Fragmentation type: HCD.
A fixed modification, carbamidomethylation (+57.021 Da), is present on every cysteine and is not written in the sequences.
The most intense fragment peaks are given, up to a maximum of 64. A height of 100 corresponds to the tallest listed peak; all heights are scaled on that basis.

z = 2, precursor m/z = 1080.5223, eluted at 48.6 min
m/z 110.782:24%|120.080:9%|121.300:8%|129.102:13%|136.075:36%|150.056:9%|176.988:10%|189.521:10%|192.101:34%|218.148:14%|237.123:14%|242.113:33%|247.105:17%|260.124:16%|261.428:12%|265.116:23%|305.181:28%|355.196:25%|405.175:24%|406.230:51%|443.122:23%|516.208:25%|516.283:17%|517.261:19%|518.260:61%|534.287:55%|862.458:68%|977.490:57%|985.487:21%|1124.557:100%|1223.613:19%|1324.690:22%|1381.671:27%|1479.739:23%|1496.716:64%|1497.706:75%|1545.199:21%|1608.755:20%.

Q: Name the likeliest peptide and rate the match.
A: YTGTLQDGTVFDTNIQTSAK (99%)

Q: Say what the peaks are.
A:
218.148 → y2
305.181 → y3
406.230 → y4
534.287 → y5
862.458 → y8
977.490 → y9
1124.557 → y10
1223.613 → y11
1324.690 → y12
1381.671 → y13
1496.716 → y14
265.116 → b2
129.102 → y1-H2O
516.283 → y5-H2O
517.261 → y5-NH3
247.105 → b2-H2O
405.175 → b4-H2O
518.260 → b5-H2O
1608.755 → b15-H2O
237.123 → a2
242.113 → internal TGT-H2O
260.124 → internal TGT
120.080 → immonium F
136.075 → immonium Y

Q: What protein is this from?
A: Peptidyl-prolyl cis-trans isomerase FKBP3 (FKBP3, Q00688), residues 135 to 154.

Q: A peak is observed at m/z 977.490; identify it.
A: m/z 977.490, ion y9, the last 9 residues (DTNIQTSAK), charge 1+.

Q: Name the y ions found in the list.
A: y2, y3, y4, y5, y8, y9, y10, y11, y12, y13 and y14.